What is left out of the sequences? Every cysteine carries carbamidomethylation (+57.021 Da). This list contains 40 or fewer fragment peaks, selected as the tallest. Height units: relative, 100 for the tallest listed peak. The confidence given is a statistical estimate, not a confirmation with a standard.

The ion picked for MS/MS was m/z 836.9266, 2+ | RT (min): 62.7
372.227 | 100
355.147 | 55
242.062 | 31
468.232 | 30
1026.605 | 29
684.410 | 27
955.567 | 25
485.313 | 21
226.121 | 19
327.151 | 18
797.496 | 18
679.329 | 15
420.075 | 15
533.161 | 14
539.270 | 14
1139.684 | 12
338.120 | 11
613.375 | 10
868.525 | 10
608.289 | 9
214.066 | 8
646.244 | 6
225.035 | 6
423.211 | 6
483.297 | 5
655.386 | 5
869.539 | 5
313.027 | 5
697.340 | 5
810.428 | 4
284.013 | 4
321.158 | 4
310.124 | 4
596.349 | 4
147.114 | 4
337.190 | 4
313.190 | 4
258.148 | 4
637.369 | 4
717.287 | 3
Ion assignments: y1 +K at 147.114, y3 +PQ at 372.227, y4 +I at 485.313, y5 +Q at 613.375, y6 +A at 684.410, y7 +L at 797.496, y8 +A at 868.525, y9 +S at 955.567, y10 +A at 1026.605, y11 +I at 1139.684, y2-NH3 at 258.148, y5-NH3 at 596.349, int. PQ at 226.121, int. LAQ at 313.190
Putative peptide: ESAN(deam)MIASALAQIPQK (likely, 80%) / ESANMIASALAQIPQK at M+1 (unlikely, 5%)
The 1 Da shift has two readings: isotope or deamidation.
Observed mass: 1671.839 Da

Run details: The biological material was derived from Homo sapiens. Fragmentation technique: HCD.